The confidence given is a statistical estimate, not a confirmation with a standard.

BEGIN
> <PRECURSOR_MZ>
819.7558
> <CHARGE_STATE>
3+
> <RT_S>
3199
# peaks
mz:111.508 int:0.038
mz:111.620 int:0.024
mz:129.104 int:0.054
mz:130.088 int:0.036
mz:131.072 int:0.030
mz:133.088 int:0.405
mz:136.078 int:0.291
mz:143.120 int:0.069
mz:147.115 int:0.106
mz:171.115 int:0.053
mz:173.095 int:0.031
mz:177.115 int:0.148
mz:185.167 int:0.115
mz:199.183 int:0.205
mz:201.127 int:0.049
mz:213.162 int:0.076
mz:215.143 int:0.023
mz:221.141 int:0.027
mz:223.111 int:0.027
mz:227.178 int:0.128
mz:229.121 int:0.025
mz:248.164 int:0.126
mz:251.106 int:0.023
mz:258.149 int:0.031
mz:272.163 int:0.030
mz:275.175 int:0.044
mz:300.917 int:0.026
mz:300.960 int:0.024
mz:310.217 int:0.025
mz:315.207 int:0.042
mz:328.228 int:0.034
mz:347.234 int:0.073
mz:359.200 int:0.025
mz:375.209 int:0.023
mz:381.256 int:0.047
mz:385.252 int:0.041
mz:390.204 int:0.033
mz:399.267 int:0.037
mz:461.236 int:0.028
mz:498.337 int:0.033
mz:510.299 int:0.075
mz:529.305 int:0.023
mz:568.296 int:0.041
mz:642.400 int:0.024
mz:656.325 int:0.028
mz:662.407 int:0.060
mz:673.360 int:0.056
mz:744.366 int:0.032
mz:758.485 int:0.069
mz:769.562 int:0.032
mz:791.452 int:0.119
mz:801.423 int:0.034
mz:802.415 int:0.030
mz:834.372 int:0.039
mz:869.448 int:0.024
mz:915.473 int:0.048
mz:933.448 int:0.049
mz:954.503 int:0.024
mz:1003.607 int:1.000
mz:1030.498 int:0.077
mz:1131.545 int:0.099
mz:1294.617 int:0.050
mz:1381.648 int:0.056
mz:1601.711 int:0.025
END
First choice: IITAVSGLTGYSYTDNQYYVTK
Est. probability: 0.99
Lower-ranked matches: -
Chemical formula: C112H169N25O37
Precursor mass error: +14.0 ppm
Explained intensity: 38%
Bonds covered: 15 of 21
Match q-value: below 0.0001
Assignments:
136.08,imm Y
199.18,a2
227.18,b2
248.16,y2
147.12,y1
1131.55,y9
1030.50,y8
510.30,y4
347.23,y3
1381.65,y11
673.36,y5
129.10,y1-H2O
1294.62,y10
915.47,y7
381.26,b4-H2O
385.25,internal ITAV
399.27,b4
130.09,y1-NH3
328.23,b3
801.42,y6
498.34,b5
258.15,internal AVS
272.16,internal TAV
310.22,b3-H2O
359.20,internal TAVS
Probable second peptide in the scan: KQETQEPLLEDLVVNEEM[+15.9949]PAK/3 at m/z 819.43, with y3 315.21, b6 744.37, y7 834.37, y8 933.45, b8 954.50

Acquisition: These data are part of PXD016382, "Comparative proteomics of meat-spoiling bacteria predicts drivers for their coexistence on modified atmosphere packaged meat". Sample conditions: material: bacterial cells; medium: meat simulation medium; time: exponential growth phase. Protein cleavage by trypsin. The spectra come from Q Exactive HF-X, and fragmentation was by HCD.